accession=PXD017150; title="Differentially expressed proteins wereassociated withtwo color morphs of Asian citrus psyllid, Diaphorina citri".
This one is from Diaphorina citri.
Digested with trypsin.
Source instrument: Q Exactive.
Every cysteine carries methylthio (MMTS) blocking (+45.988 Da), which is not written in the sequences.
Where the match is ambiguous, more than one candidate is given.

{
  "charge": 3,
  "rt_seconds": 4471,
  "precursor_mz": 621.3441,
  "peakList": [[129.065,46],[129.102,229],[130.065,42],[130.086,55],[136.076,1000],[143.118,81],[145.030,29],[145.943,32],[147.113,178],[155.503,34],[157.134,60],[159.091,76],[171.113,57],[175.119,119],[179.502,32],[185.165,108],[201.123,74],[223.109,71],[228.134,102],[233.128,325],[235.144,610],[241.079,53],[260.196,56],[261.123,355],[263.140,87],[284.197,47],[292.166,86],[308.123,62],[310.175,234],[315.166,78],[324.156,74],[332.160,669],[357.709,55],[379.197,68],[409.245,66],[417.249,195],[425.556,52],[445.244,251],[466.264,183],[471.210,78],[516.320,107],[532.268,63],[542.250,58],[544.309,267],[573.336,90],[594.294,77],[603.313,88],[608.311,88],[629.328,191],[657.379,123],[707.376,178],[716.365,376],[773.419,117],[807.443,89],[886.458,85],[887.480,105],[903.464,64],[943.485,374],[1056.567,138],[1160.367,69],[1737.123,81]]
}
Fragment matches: 147.11: y1 +K, 310.18: y2 +Y, 409.25: y3 +V, 466.26: y4 +G, 629.33: y5 +Y, 315.17: y5^2+, 716.37: y6 +S, 886.46: y8 +GI, 943.49: y9 +G, 1056.57: y10 +L, 263.14: b2 +YV, 594.29: b5 +PYA, 707.38: b6 +L, 129.10: y1-18, 130.09: y1-17, 292.17: y2-18, 235.14: a2, 143.12: int LG-28, 171.11: int LG, 201.12: int IS, 228.13: int LGG, 233.13: int PY-28, 261.12: int PY, 284.20: int ALV, 308.12: int SYG, 332.16: int PYA, 445.24: int PYAL, 544.31: int PYALV, 136.08: imm(Y)
Proposed sequence: YVPYALVLGGISYGVYK 0.99
Modified residues: none
Chemical formula: C92H136N18O23
Matched intensity: 73%
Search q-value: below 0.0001
Species: Diaphorina citri
Precursor neutral mass: 1861.010 Da